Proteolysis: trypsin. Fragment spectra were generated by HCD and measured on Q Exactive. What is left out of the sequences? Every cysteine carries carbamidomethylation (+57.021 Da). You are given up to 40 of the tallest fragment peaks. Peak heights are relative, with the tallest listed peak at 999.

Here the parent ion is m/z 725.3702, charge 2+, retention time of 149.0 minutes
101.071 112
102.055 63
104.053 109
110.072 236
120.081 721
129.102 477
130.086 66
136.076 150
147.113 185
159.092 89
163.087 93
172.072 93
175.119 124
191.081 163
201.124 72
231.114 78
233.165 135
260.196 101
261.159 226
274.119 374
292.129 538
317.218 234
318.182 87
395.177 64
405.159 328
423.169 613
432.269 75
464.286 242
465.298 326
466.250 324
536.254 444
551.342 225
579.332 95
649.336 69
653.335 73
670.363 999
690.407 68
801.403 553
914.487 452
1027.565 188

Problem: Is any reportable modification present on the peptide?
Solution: Yes, this peptide has carbamylation on the N-terminus.

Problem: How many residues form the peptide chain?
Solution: Residue count: 12.

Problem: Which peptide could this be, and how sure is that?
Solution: (+43.01)-FTMLLMPNGNIR
ID confidence: strong

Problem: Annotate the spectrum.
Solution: 175.119 [y1] | 670.363 [y6] | 801.403 [y7] | 914.487 [y8] | 1027.565 [y9] | 191.081 [b1] | 292.129 [b2] | 423.169 [b3] | 536.254 [b4] | 649.336 [b5] | 653.335 [y6-NH3] | 274.119 [b2-H2O] | 405.159 [b3-H2O] | 163.087 [a1] | 395.177 [a3] | 172.072 [internal NG] | 104.053 [imm. M] | 120.081 [imm. F]